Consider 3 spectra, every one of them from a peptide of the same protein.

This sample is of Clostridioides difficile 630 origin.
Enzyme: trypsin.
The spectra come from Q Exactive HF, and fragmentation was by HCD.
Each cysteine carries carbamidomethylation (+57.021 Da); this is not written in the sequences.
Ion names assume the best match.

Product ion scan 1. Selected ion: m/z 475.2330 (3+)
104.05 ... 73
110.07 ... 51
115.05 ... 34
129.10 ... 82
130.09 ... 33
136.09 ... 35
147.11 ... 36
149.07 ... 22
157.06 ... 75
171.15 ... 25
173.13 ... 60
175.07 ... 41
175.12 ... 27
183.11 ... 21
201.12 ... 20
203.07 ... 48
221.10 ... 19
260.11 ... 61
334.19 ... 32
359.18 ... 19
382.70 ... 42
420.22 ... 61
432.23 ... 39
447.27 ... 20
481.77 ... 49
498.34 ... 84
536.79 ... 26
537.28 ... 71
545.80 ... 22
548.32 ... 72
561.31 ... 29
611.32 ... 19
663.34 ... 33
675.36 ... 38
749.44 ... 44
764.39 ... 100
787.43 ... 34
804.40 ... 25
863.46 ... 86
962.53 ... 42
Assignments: 175.12 y1+ | 420.22 y4+ | 548.32 y5+ | 663.34 y6+ | 764.39 y7+ | 382.70 y7++ | 863.46 y8+ | 432.23 y8++ | 962.53 y9+ | 481.77 y9++ | 545.80 y10++ | 611.32 y11++ | 203.07 b2+ | 536.79 y10-H2O++ | 537.28 y10-NH3++ | 175.07 a2+ | 173.13 internal VT-CO | 183.11 internal VT-H2O | 201.12 internal VT | 260.11 internal MQ | 359.18 internal MQV | 104.05 imm M
Top hit: SDMQVVTDKGSTR
Conf.: confident

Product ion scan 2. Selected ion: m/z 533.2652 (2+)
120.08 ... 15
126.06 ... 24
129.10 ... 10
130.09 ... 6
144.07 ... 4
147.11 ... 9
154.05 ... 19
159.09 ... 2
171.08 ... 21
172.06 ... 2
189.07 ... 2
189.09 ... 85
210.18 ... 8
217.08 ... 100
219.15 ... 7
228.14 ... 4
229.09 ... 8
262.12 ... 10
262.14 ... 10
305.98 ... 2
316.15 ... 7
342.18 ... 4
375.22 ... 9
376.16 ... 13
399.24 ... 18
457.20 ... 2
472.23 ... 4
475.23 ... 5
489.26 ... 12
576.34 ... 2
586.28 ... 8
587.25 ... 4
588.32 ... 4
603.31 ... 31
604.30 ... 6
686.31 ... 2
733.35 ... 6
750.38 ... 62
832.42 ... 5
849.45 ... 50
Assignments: 147.11 y1+ | 262.14 y2+ | 375.22 y3+ | 489.26 y4+ | 603.31 y5+ | 750.38 y6+ | 849.45 y7+ | 217.08 b2+ | 316.15 b3+ | 129.10 y1-H2O+ | 130.09 y1-NH3+ | 586.28 y5-NH3+ | 733.35 y6-NH3+ | 832.42 y7-NH3+ | 189.09 a2+ | 228.14 internal NL | 229.09 internal NN | 262.12 internal FN | 342.18 internal NNL | 376.16 internal FNN | 457.20 internal NNLD | 475.23 internal VFNN | 120.08 imm F
Top hit: SEVFNNLDK
Conf.: confident

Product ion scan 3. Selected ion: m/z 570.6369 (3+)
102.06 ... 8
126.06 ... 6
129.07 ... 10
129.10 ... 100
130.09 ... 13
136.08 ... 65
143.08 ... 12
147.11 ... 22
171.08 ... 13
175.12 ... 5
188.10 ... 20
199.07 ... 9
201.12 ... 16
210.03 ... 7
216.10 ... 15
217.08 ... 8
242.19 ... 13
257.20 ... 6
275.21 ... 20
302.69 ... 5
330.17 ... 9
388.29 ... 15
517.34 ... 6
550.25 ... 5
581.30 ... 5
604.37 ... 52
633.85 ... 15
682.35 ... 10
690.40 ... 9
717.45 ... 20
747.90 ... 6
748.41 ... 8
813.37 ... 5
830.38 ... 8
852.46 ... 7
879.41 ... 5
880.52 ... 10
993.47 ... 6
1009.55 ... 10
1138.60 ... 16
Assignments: 147.11 y1+ | 275.21 y2+ | 388.29 y3+ | 517.34 y4+ | 604.37 y5+ | 302.69 y5++ | 717.45 y6+ | 880.52 y7+ | 1009.55 y8+ | 1138.60 y9+ | 633.85 y10++ | 690.40 y11++ | 747.90 y12++ | 216.10 b2+ | 830.38 b7+ | 993.47 b8+ | 129.10 y1-H2O+ | 130.09 y1-NH3+ | 257.20 y2-H2O+ | 199.07 b2-NH3+ | 813.37 b7-NH3+ | 188.10 a2+ | 201.12 internal LS | 217.08 internal TD | 242.19 internal IK | 330.17 internal TDI | 550.25 internal KEEY | 102.06 imm E | 136.08 imm Y
Top hit: NTDIKEEYLSEIKK
Conf.: confident

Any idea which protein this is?
Nitroreductase-family protein (CD630_11250, Q18AY4).

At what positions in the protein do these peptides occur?
NTDIKEEYLSEIKK (18-31), SEVFNNLDK (53-61), SDMQVVTDKGSTR (161-173).

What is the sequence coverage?
36/289 residues (12%).